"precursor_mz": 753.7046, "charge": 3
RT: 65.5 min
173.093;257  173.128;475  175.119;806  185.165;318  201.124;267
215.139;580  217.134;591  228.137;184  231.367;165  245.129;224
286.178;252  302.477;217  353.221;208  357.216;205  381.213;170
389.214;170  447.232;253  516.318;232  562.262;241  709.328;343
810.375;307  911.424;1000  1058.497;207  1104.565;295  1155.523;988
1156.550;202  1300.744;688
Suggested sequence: ISLTEKGEM[+15.9949]VPFTTFDTNGR [good]
Mods: oxidation on M9 | Theoretical neutral mass: 2258.0889 Da | Error: +1.4 ppm | Share of listed intensity explained: 57% | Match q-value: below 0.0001 | Residues whose order the peaks leave open: I1-S2, L3-V10, T17-G19
Fragment matches:
173.093;257[?]  173.128;475[a(2)]  175.119;806[y(1)]  185.165;318[?]  201.124;267[b(2)]
215.139;580[int. LT]  217.134;591[int. PF-CO]  228.137;184[?]  231.367;165[?]  245.129;224[int. PF]
286.178;252[?]  302.477;217[?]  353.221;208[?]  357.216;205[?]  381.213;170[?]
389.214;170[?]  447.232;253[y(4)]  516.318;232[?]  562.262;241[y(5)]  709.328;343[y(6)]
810.375;307[y(7)]  911.424;1000[y(8)]  1058.497;207[y(9)]  1104.565;295[b(10)]  1155.523;988[?]
1156.550;202[?]  1300.744;688[?]

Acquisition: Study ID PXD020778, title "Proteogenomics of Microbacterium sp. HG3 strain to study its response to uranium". The sample analysed here came from Microbacterium sp. Recorded for this sample: strain: HG3. Proteins were digested with trypsin. MS/MS acquired on Q Exactive HF.